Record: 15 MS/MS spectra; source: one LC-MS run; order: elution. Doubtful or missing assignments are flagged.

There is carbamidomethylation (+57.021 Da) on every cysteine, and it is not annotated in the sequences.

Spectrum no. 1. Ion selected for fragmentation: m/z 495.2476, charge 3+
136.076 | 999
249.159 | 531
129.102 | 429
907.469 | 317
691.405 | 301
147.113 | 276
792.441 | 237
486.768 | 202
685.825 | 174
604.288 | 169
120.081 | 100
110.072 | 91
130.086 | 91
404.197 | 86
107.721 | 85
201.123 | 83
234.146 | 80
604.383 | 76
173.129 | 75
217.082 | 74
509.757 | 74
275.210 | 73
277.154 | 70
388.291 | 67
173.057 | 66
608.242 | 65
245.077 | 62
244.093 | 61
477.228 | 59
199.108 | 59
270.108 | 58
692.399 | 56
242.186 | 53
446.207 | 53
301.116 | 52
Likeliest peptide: IYGNQ[+0.9840]DTSSQ[+0.9840]LKK
P(correct): 50%
Alternatives: IYGN[+0.9840]QDTSSQ[+0.9840]LKK - 50%
The doubt is over which residue is modified.
Neutral mass: 1482.721 Da
Identified fragments (best match): [(129.10, "y1-H2O"), (130.09, "y1-NH3"), (136.08, "imm(Y)"), (147.11, "y1"), (217.08, "internal-DT"), (242.19, "internal-LK"), (244.09, "internal-NQ[+0.9840]"), (245.08, "internal-Q[+0.9840]D"), (249.16, "a2"), (275.21, "y2"), (277.15, "b2"), (301.12, "internal-GNQ[+0.9840]"), (388.29, "y3"), (509.76, "y9-H2O++"), (604.29, "y11++"), (685.83, "y12++"), (691.41, "y6"), (792.44, "y7"), (907.47, "y8")]

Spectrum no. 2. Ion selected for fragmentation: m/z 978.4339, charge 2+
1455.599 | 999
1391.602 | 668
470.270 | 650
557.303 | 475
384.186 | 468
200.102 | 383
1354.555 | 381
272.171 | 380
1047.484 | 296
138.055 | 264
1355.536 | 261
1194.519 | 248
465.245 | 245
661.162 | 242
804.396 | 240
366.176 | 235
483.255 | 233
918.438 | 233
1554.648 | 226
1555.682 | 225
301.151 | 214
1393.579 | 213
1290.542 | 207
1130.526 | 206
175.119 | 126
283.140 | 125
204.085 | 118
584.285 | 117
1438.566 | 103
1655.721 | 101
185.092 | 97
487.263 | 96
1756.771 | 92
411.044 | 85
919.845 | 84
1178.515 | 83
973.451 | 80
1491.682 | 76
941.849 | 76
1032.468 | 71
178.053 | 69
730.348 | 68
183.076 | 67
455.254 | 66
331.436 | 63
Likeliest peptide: AQTTVTCM[+15.9949]ENGW[+3.9949]SPTPR
P(correct): 90%
Elemental formula: C79H126N24O30S2
Monoisotopic mass: 1954.8513 Da
Precursor mass error: +1.0 ppm
Neutral mass: 1954.853 Da
Identified fragments: [(175.12, "y1"), (183.08, "b2-NH3"), (185.09, "internal-SP"), (200.10, "b2"), (272.17, "y2"), (283.14, "b3-H2O"), (301.15, "b3"), (384.19, "b4-H2O"), (470.27, "y4"), (483.26, "b5-H2O"), (557.30, "y5"), (730.35, "y6-NH3"), (804.40, "y7"), (918.44, "y8"), (1047.48, "y9"), (1130.53, "y10-CH4SO"), (1194.52, "y10"), (1354.56, "y11"), (1391.60, "y12-CH4SO"), (1438.57, "y12-NH3"), (1455.60, "y12"), (1554.65, "y13"), (1655.72, "y14"), (1756.77, "y15")]

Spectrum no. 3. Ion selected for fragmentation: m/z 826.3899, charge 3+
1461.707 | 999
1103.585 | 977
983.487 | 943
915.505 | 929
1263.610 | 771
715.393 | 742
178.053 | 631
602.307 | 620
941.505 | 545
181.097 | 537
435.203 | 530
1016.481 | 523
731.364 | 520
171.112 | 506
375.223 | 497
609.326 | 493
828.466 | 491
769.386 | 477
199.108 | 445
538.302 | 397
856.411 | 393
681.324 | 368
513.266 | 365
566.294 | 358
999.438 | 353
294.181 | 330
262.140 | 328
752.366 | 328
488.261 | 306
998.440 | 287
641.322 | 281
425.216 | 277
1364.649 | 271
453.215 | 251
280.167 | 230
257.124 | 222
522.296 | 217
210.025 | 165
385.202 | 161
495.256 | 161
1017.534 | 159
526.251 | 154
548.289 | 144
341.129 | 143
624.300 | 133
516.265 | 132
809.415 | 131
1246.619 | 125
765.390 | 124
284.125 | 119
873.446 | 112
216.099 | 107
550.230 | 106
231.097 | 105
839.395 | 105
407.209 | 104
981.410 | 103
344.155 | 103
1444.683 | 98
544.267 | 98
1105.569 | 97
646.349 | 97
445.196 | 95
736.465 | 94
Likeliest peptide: PTVSQQQSCPTCSTSLLNGHFK
P(correct): 99%
Elemental formula: C103H165N31O36S2
Monoisotopic mass: 2476.1475 Da
Precursor mass error: +0.2 ppm
Neutral mass: 2476.148 Da
Identified fragments: [(171.11, "a2"), (181.10, "b2-H2O"), (199.11, "b2"), (216.10, "internal-SQ"), (257.12, "internal-QQ"), (280.17, "b3-H2O"), (294.18, "y2"), (344.16, "internal-SQQ"), (385.20, "b4"), (488.26, "y4"), (495.26, "b5-H2O"), (513.27, "b5"), (602.31, "y5"), (624.30, "b6-NH3"), (641.32, "b6"), (715.39, "y6"), (731.36, "y13++"), (752.37, "b7-NH3"), (769.39, "b7"), (828.47, "y7"), (839.40, "b8-NH3"), (856.41, "b8"), (915.51, "y8"), (998.44, "b9-H2O"), (999.44, "b9-NH3"), (1103.59, "y10"), (1263.61, "y11"), (1364.65, "y12"), (1444.68, "y13-NH3"), (1461.71, "y13")]

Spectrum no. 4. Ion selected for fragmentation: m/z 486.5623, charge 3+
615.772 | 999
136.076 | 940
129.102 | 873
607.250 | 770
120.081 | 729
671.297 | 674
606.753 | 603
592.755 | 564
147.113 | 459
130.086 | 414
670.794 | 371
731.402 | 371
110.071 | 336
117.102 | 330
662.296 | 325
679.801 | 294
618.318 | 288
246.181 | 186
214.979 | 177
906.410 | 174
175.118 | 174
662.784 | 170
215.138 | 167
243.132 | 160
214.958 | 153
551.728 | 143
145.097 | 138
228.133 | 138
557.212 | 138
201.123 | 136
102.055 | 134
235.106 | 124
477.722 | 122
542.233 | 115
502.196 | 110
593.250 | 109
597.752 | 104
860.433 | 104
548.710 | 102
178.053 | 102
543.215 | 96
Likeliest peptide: VQFELHYQEVK + a calcium ion in place of two protons (+37.947 Da) (site open)
P(correct): 90%
Neutral mass: 1456.665 Da
Identified fragments: [(102.06, "imm(E)"), (110.07, "imm(H)"), (120.08, "imm(F)"), (129.10, "y1-H2O"), (130.09, "y1-NH3"), (136.08, "imm(Y)"), (147.11, "y1"), (215.14, "internal-EL-CO"), (228.13, "b2"), (243.13, "internal-EL"), (246.18, "y2"), (477.72, "y7++"), (542.23, "y8++"), (597.75, "b9-H2O++"), (606.75, "b9++"), (607.25, "b9++ iso1"), (615.77, "y9++"), (670.79, "y10-H2O++"), (671.30, "y10-NH3++"), (679.80, "y10++")]

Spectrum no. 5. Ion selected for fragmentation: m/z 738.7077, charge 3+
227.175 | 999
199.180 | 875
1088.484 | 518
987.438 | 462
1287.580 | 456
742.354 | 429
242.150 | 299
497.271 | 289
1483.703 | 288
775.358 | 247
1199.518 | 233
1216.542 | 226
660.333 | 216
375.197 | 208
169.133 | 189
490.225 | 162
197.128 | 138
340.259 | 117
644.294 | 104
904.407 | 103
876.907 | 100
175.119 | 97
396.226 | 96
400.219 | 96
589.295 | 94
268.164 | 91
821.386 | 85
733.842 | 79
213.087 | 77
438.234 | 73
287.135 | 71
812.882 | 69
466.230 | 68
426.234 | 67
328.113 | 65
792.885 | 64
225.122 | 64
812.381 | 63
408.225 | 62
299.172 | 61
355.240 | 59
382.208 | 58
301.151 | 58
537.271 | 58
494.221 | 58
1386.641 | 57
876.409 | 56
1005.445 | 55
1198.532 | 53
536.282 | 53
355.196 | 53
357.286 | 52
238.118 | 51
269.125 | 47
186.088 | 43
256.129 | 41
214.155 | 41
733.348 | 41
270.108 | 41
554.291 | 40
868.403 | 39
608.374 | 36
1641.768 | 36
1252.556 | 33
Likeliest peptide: unidentified
Neutral mass: 2213.101 Da

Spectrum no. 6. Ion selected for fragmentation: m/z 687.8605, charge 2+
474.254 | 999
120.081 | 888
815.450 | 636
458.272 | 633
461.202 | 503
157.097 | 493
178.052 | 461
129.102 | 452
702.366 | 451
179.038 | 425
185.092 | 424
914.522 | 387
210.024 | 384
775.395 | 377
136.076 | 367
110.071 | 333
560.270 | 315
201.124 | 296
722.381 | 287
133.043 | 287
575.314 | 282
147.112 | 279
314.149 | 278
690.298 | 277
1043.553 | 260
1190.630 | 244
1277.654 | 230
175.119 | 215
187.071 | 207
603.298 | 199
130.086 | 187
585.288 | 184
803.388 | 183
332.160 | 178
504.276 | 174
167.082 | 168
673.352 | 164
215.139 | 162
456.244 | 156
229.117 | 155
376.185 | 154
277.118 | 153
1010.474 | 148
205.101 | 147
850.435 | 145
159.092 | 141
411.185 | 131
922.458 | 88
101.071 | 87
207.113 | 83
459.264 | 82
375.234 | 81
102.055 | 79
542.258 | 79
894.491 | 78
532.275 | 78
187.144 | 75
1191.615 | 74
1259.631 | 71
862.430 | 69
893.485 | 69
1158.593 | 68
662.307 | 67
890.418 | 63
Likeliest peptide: PSFEVIVEPTEK
P(correct): 99%
Elemental formula: C63H99N13O21
Monoisotopic mass: 1373.7078 Da
Precursor mass error: -1.0 ppm
Neutral mass: 1373.706 Da
Identified fragments: [(102.06, "imm(E)"), (120.08, "imm(F)"), (129.10, "y1-H2O"), (130.09, "y1-NH3"), (147.11, "y1"), (157.10, "a2"), (167.08, "b2-H2O"), (185.09, "b2"), (201.12, "internal-EV-CO"), (229.12, "internal-EV"), (277.12, "internal-FE"), (314.15, "b3-H2O"), (332.16, "b3"), (376.19, "internal-FEV"), (456.24, "y4-H2O"), (461.20, "b4"), (474.25, "y4"), (532.28, "a5"), (542.26, "b5-H2O"), (560.27, "b5"), (585.29, "y5-H2O"), (603.30, "y5"), (673.35, "b6"), (702.37, "y6"), (815.45, "y7"), (914.52, "y8"), (1043.55, "y9"), (1190.63, "y10"), (1277.65, "y11")]

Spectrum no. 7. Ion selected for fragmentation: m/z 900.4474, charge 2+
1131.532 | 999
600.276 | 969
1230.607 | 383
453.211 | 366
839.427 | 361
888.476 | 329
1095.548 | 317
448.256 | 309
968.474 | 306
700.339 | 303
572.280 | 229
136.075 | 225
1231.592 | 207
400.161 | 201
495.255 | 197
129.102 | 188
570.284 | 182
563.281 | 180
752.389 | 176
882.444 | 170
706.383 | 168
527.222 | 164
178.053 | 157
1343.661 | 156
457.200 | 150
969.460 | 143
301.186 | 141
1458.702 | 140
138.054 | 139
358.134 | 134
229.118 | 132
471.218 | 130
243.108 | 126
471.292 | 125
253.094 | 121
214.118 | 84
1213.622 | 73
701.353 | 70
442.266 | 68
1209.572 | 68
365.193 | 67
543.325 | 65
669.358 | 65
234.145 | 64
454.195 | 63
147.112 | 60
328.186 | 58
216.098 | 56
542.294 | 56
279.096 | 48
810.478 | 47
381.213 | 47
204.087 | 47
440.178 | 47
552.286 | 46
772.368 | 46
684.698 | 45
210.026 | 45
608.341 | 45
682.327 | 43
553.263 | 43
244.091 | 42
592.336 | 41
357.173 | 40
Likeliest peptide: VNQN[+0.9840]LVYESGSLNFSK
P(correct): 90%
Alternatives: VNQ[+0.9840]NLVYESGSLNFSK - 5%
The doubt is over which residue is modified.
Elemental formula: C79H122N20O28
Monoisotopic mass: 1798.8737 Da
Precursor mass error: +3.6 ppm
Neutral mass: 1798.880 Da
Identified fragments (best match): [(129.10, "y1-H2O"), (136.08, "imm(Y)"), (147.11, "y1"), (214.12, "b2"), (234.15, "y2"), (328.19, "internal-N[+0.9840]LV"), (358.13, "internal-NQN[+0.9840]"), (381.21, "y3"), (440.18, "b4-NH3"), (457.20, "b4"), (471.22, "internal-NQN[+0.9840]L"), (495.26, "y4"), (542.29, "a5"), (552.29, "b5-H2O"), (553.26, "b5-NH3"), (570.28, "b5"), (608.34, "y5"), (669.36, "b6"), (752.39, "y7"), (839.43, "y8"), (968.47, "y9"), (1131.53, "y10"), (1230.61, "y11"), (1343.66, "y12"), (1458.70, "y13")]

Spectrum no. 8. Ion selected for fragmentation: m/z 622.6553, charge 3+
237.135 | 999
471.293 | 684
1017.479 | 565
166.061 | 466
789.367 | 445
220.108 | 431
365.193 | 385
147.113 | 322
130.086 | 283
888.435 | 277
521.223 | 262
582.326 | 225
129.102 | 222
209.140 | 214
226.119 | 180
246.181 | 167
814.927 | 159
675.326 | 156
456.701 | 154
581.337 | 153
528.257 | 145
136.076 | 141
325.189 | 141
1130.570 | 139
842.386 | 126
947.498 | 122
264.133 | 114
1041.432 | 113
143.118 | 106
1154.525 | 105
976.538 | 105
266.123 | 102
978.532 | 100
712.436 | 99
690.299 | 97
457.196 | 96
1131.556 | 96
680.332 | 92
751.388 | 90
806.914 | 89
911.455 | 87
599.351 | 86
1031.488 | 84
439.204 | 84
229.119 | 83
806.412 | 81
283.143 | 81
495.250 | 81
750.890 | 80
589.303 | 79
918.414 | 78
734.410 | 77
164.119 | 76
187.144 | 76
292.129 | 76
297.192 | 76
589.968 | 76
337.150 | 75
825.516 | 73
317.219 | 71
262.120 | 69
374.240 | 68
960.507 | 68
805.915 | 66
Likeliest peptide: VHQYFNVELIQPGAVK with an aluminium ion in place of three protons (+23.958 Da) (unlocalised)
P(correct): 90%
Neutral mass: 1864.944 Da
Identified fragments: [(129.10, "y1-H2O"), (130.09, "y1-NH3"), (136.08, "imm(Y)"), (147.11, "y1"), (209.14, "a2"), (226.12, "internal-QP"), (237.14, "b2"), (246.18, "y2"), (262.12, "internal-FN"), (264.13, "internal-QY-CO"), (266.12, "internal-HQ"), (292.13, "internal-QY"), (317.22, "y3"), (325.19, "internal-PGAV"), (365.19, "b3"), (374.24, "y4"), (471.29, "y5"), (521.22, "b8++"), (528.26, "b4"), (582.33, "y6-NH3"), (599.35, "y6"), (675.33, "b5"), (712.44, "y7"), (751.39, "y13++"), (789.37, "b6"), (806.41, "y14-H2O++"), (806.91, "y14-H2O++ iso1"), (825.52, "y8"), (888.44, "b7"), (960.51, "y9-H2O"), (1041.43, "b8"), (1154.53, "b9")]

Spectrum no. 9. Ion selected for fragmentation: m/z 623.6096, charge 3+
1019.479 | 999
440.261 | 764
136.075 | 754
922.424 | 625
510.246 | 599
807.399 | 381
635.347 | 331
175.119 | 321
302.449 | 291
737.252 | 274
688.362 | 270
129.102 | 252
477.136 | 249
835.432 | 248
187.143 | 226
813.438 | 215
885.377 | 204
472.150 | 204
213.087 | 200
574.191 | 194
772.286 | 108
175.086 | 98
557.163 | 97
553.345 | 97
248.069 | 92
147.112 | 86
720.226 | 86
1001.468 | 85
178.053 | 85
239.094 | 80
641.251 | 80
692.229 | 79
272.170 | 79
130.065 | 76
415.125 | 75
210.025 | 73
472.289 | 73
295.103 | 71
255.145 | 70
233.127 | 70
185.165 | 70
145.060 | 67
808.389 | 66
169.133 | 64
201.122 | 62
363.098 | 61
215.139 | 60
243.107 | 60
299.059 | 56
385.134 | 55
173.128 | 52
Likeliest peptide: SCDNPYIPN[+0.9840]GDYSPLR
P(correct): 90%
Elemental formula: C80H117N21O29S
Monoisotopic mass: 1867.8047 Da
Precursor mass error: +1.2 ppm
Neutral mass: 1867.807 Da
Identified fragments: [(136.08, "imm(Y)"), (175.12, "y1"), (213.09, "internal-PN[+0.9840]"), (248.07, "b2"), (363.10, "b3"), (385.13, "internal-PN[+0.9840]GD"), (472.29, "y4"), (477.14, "b4"), (510.25, "y9++"), (557.16, "b5-NH3"), (574.19, "b5"), (635.35, "y5"), (720.23, "b6-NH3"), (737.25, "b6"), (807.40, "y7"), (922.42, "y8"), (1001.47, "y9-H2O"), (1019.48, "y9")]

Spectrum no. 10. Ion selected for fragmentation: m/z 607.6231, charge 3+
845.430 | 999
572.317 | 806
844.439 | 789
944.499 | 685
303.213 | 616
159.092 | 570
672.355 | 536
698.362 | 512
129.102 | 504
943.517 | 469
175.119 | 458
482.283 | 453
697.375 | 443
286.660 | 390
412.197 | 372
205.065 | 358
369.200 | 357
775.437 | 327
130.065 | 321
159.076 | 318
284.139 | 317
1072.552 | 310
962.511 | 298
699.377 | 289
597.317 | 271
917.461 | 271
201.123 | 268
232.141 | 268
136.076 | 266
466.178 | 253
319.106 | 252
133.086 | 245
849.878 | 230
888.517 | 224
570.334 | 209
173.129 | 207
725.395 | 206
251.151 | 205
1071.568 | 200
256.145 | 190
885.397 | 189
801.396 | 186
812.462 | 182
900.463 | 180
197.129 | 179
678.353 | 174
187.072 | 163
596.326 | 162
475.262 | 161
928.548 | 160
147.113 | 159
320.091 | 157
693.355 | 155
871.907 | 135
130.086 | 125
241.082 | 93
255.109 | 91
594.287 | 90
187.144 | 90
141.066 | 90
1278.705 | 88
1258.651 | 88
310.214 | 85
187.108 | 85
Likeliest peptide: M[+15.9949]GNFPWQ[+0.9840]VFTNIHGR
P(correct): 50%
Alternatives: M[+15.9949]GNFPWQVFTN[+0.9840]IHGR - 40%
The doubt is over which residue is modified.
Neutral mass: 1819.847 Da
Identified fragments (best match): [(141.07, "b2-CH4SO"), (159.09, "imm(W)"), (175.12, "y1"), (205.07, "b2"), (232.14, "y2"), (255.11, "b3-CH4SO"), (319.11, "b3"), (369.20, "y3"), (466.18, "b4"), (482.28, "y4"), (596.33, "y5"), (678.35, "y11++"), (697.38, "y6"), (844.44, "y7"), (943.52, "y8"), (1072.55, "y9"), (1258.65, "y10")]

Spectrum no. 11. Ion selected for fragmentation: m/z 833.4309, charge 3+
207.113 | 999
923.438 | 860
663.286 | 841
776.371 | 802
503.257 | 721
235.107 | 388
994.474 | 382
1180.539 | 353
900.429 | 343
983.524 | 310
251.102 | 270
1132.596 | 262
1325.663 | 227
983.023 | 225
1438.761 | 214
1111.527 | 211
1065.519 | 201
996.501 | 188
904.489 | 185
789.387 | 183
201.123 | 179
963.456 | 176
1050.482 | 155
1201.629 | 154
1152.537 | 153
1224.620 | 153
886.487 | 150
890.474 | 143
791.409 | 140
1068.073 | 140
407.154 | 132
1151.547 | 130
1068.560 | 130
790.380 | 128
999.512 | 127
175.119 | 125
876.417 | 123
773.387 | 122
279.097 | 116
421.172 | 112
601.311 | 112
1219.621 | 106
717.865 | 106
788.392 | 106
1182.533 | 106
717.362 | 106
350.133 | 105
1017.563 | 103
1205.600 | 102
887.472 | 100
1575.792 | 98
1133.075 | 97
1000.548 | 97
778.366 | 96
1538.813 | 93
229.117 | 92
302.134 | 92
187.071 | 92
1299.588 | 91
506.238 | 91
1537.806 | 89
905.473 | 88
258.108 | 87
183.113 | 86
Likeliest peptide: SFEGLGQLEVLTLDHNQ[+0.9840]LQEVK
P(correct): 40%
Alternatives: SFEGLGQLEVLTLDHNQLQ[+0.9840]EVK - 35%; SFEGLGQLEVLTLDHN[+0.9840]QLQEVK - 25%
The doubt is over which residue is modified.
Neutral mass: 2497.271 Da
Identified fragments (best match): [(207.11, "a2"), (235.11, "b2"), (421.17, "b4"), (890.47, "y15++"), (983.02, "y17++"), (983.52, "y17++ iso1"), (996.50, "y8"), (1068.07, "y19++"), (1111.53, "y9"), (1132.60, "y20++"), (1224.62, "y10"), (1325.66, "y11"), (1438.76, "y12"), (1537.81, "y13"), (1538.81, "y13 iso1")]

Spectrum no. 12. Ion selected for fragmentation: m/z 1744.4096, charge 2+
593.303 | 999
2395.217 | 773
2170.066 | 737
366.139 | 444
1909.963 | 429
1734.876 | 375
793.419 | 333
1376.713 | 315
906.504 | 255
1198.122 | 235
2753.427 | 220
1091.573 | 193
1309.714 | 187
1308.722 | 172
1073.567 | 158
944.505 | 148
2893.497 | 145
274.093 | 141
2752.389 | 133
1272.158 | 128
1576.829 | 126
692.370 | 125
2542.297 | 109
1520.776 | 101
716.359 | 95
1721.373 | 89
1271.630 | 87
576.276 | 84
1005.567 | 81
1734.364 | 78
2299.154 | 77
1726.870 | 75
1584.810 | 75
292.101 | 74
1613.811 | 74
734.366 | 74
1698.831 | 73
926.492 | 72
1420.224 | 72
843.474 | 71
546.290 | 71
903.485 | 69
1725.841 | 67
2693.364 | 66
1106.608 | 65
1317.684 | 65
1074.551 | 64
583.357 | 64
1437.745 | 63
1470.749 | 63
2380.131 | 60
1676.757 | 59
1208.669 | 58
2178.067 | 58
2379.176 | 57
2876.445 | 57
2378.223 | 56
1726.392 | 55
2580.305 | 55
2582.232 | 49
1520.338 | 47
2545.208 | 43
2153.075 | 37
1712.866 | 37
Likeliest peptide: LFGEVTSPLFPKPYPNNFETTTVITVPTGYR isolated at M+2
P(correct): 99%
Elemental formula: C164H245N37O47
Monoisotopic mass: 3484.7919 Da
Neutral mass: 3486.805 Da (M+2 peak)
Identified fragments: [(546.29, "b5"), (576.28, "y5-NH3"), (583.36, "internal-PLFPK"), (593.30, "y5"), (692.37, "y6"), (716.36, "b7-H2O"), (734.37, "b7"), (793.42, "y7"), (906.50, "y8"), (926.49, "b9-H2O"), (944.51, "b9"), (1005.57, "y9"), (1073.57, "b10-H2O"), (1091.57, "b10"), (1106.61, "y10"), (1198.12, "y21++"), (1271.63, "y22++"), (1308.72, "y12"), (1309.71, "y12 iso1"), (1376.71, "y24++"), (1420.22, "y25++"), (1437.75, "y13"), (1470.75, "y26++"), (1576.83, "b14"), (1584.81, "y14"), (1698.83, "y15"), (1734.36, "precursor-H2O++"), (1734.88, "precursor-NH3++"), (1909.96, "y17"), (2153.08, "y19-NH3"), (2170.07, "y19"), (2178.07, "b19"), (2378.22, "y21-NH3"), (2380.13, "b21"), (2395.22, "y21"), (2542.30, "y22"), (2580.31, "b23"), (2693.36, "b24"), (2752.39, "y24"), (2876.45, "b26-NH3"), (2893.50, "b26")]

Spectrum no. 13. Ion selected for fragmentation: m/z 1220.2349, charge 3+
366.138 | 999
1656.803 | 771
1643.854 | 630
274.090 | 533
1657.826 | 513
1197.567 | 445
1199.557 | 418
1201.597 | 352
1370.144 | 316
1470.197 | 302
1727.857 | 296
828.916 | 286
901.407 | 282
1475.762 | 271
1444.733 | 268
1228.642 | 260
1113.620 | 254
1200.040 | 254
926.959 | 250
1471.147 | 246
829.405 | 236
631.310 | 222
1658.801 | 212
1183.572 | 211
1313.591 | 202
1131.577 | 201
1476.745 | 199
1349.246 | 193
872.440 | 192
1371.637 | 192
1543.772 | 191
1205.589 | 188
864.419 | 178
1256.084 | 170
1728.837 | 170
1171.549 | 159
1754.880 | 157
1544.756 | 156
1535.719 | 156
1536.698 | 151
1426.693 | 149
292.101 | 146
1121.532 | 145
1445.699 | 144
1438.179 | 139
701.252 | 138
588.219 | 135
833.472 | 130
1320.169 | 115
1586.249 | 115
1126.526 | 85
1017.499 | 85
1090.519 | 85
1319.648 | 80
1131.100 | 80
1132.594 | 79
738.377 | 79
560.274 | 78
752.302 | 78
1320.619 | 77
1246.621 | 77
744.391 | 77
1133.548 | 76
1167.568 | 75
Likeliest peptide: GDQDATMSILDISMM[+15.9949]TGFAPDTDDLKQLANGVDR isolated at M+1
P(correct): 80%
Alternatives: GDQDATMSILDISM[+15.9949]MTGFAPDTDDLKQLANGVDR isolated at M+1 - 15%
The doubt is over which residue is modified.
Neutral mass: 3657.683 Da (M+1 peak)
Identified fragments (best match): [(560.27, "y5"), (588.22, "b6"), (631.31, "y6"), (701.25, "b7-H2O"), (744.39, "y7"), (828.92, "y15++"), (864.42, "y16++"), (872.44, "y8"), (1090.52, "y20++"), (1113.62, "y10"), (1199.56, "y22++"), (1228.64, "y11"), (1256.08, "y23++"), (1313.59, "y24++"), (1370.14, "y25++"), (1426.69, "y26++"), (1444.73, "y13"), (1470.20, "y27++"), (1535.72, "y28++"), (1586.25, "y29++"), (1656.80, "y15"), (1727.86, "y16")]

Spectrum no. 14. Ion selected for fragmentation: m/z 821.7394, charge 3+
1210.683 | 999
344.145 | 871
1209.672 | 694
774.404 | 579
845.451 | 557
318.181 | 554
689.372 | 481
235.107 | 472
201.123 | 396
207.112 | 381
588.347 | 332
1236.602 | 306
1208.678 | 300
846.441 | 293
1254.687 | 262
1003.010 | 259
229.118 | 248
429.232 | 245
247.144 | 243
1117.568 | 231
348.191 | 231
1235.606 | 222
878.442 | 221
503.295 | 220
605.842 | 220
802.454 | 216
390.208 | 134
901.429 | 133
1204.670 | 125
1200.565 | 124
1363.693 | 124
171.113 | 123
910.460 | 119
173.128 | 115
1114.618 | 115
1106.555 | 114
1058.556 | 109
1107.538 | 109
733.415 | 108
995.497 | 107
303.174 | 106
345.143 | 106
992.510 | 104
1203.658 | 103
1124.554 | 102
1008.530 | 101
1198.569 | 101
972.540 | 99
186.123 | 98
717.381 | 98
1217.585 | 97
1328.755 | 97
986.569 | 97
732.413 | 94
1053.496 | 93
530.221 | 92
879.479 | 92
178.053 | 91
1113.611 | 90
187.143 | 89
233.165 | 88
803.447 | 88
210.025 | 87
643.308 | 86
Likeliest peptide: IDDIWN[+0.9840]LEVKENFAGEATLQR isolated at M+1
P(correct): 90%
Elemental formula: C109H168N28O37
Monoisotopic mass: 2461.2125 Da
Neutral mass: 2462.196 Da (M+1 peak)
Identified fragments: [(201.12, "a2"), (229.12, "b2"), (303.17, "y2"), (344.15, "b3"), (530.22, "internal-DDIW"), (588.35, "y5"), (643.31, "b5"), (717.38, "y6"), (774.40, "y7"), (845.45, "y8"), (910.46, "y16++"), (992.51, "y9"), (1106.56, "y10"), (1117.57, "y19++"), (1217.59, "y11-H2O"), (1235.61, "y11"), (1236.60, "y11 iso1"), (1363.69, "y12")]

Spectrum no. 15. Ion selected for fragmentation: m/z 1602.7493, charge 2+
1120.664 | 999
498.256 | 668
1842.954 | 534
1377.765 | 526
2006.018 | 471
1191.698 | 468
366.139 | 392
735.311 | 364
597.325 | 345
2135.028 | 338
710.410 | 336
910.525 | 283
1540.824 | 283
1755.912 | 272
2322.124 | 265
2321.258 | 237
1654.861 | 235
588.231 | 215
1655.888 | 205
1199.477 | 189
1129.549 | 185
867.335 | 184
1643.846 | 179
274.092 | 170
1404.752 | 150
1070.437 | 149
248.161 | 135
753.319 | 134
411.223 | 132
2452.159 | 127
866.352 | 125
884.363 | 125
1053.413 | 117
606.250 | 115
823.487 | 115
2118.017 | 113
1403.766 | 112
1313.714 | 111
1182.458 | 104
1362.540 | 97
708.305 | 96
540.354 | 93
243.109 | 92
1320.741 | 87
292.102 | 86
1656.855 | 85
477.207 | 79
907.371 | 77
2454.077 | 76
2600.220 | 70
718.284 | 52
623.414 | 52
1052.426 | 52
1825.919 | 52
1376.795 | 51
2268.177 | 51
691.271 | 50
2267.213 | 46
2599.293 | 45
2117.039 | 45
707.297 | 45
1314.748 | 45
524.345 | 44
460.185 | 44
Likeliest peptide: EYANQFMWEYSTNYGQ[+0.9840]APLSLLVSYTK
P(correct): 99%
Elemental formula: C148H210N32O46S
Monoisotopic mass: 3203.4798 Da
Precursor mass error: +1.3 ppm
Neutral mass: 3203.484 Da
Identified fragments: [(243.11, "internal-NQ"), (248.16, "y2"), (411.22, "y3"), (460.19, "b4-H2O"), (477.21, "internal-YANQ"), (498.26, "y4"), (524.35, "internal-PLSLL"), (597.33, "y5"), (606.25, "b5"), (623.41, "internal-PLSLLV"), (710.41, "y6"), (735.31, "b6-H2O"), (753.32, "b6"), (823.49, "y7"), (866.35, "b7-H2O"), (867.34, "b7-NH3"), (884.36, "b7"), (910.53, "y8"), (1052.43, "b8-H2O"), (1053.41, "b8-NH3"), (1070.44, "b8"), (1120.66, "y10"), (1182.46, "b9-NH3"), (1191.70, "y11"), (1199.48, "b9"), (1320.74, "y12"), (1362.54, "b10"), (1377.77, "y13"), (1540.82, "y14"), (1654.86, "y15"), (1755.91, "y16"), (1825.92, "y17-NH3"), (1842.95, "y17"), (2006.02, "y18"), (2117.04, "y19-H2O"), (2118.02, "y19-NH3"), (2135.03, "y19"), (2452.16, "y21")]

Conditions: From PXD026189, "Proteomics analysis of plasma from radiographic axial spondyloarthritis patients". The sample is from Homo sapiens. Plasma depleted of six abundant proteins (Hu6 affinity cartridge), short SDS-PAGE migration, single band excised, trypsin digestion, label-free LC-MS/MS on Q Exactive HF. Sample conditions: material: depleted plasma; time: baseline; treatment: none (pre-treatment); clinical group: axial spondyloarthritis, non-responder. Protease: trypsin. The mass spectrometer used for acquisition was Q Exactive HF.